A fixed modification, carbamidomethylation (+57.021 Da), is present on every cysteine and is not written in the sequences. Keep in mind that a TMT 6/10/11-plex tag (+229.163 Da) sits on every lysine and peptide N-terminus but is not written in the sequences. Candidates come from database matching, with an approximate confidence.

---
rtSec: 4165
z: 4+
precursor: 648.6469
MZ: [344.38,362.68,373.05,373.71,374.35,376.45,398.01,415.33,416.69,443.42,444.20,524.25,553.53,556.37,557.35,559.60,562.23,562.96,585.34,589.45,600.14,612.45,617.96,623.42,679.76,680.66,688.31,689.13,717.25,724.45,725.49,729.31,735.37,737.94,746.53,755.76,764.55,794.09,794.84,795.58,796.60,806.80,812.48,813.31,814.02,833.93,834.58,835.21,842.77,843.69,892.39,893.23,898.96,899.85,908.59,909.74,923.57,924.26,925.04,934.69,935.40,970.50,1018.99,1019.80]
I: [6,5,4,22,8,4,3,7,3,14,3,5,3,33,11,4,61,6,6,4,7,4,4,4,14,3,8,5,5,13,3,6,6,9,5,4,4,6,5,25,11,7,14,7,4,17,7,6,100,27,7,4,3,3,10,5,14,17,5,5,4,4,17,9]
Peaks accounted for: {"746.53": "y4", "373.71": "y4²⁺", "794.09": "y11²⁺", "842.77": "y12²⁺", "562.23": "y12³⁺", "934.69": "y14²⁺", "1018.99": "y16²⁺", "679.76": "y16³⁺", "443.42": "b2", "556.37": "b3", "724.45": "b5", "795.58": "b6", "908.59": "b7", "923.57": "b15²⁺", "415.33": "a2", "557.35": "b3 13C", "725.49": "b5 13C", "796.60": "b6 13C", "909.74": "b7 13C"}
Call: NVLPAALPLVEEVRDTIKR - very strong, 99%
Mods: only the fixed ones | Monoisotopic mass: 2590.5576 Da | Precursor error: +0.3 ppm | Intensity explained: 57% | Bonds covered: 7 of 18 | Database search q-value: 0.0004 | Protein match: Protoporphyrinogen oxidase (PCAL00307_LOCUS19627, A0A7S4A5K4) | Organism: Pelagomonas calceolata | Measured neutral mass: 2590.558 Da | Stretches of unproven order: N1-V2, P4-A5, L9-D15, T16-R19

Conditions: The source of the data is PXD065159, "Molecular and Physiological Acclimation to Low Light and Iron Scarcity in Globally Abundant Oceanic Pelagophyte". Sample organism: Pelagomonas calceolata. Conditions of this sample: strain: CCMP1756; material: cells; medium: Aquil synthetic seawater; mixed conditions: iron replete, deplete and resupply at high and low light, day and night, plus pooled reference; fraction: 9. The protease used was trypsin. Fragmentation was carried out by CID, with LTQ Orbitrap Velos as the instrument. Fragment m/z values are accurate only to about 0.5.